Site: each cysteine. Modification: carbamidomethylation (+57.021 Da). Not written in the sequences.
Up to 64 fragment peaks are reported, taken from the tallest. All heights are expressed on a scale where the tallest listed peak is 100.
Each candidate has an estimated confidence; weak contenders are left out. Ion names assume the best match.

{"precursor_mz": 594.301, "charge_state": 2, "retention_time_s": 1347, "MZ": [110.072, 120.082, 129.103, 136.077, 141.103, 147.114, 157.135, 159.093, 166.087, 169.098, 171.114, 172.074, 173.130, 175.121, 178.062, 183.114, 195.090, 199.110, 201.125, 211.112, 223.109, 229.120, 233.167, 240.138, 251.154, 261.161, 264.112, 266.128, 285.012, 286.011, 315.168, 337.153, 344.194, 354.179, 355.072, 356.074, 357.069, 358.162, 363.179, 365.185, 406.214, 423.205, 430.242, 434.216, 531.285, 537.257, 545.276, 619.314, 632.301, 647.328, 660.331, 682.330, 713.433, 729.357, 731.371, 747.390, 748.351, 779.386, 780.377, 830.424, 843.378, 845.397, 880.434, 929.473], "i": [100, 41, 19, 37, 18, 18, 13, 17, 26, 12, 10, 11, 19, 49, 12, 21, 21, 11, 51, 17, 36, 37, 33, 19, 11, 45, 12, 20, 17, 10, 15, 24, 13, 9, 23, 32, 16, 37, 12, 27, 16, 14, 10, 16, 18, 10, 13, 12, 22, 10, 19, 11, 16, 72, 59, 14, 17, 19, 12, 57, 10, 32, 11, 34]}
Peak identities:
y1 +R	175.121
y5	531.285
y6 +E	660.331
y7 +A	731.371
y8 +V	830.424
b2 +[Formyl]-TV	229.120
b3 +E	358.162
b8	843.378
b2-H2O	211.112
a2	201.125
Putative peptide: [Formyl]-TVEVAEGEAVR (prob. 80%)

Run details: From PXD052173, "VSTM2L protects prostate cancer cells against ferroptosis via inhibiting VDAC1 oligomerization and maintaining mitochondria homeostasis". The sample was prepared from Homo sapiens. The study asks how VSTM2L regulates ferroptosis in prostate cancer cells through VDAC1. Flag-tagged VDAC1 or VSTM2L was immunoprecipitated from overexpressing LNCaP cells and co-precipitated proteins were identified by mass spectrometry. Anti-Flag immunoprecipitation with protein A/G agarose from LNCaP lysates, SDS-PAGE, Coomassie staining, excision of differential bands, in-gel digestion; LC-MS/MS on Q Exactive HF. Sample conditions: strain: LNCaP; material: cells; health: prostate cancer; genotype: overexpression of Flag-VDAC1; treatment: anti-Flag pull-down of VDAC1; extract: anti-Flag immunoprecipitate, gel bands. enzyme=trypsin. MS instrument: Q Exactive HF | fragmentation: HCD.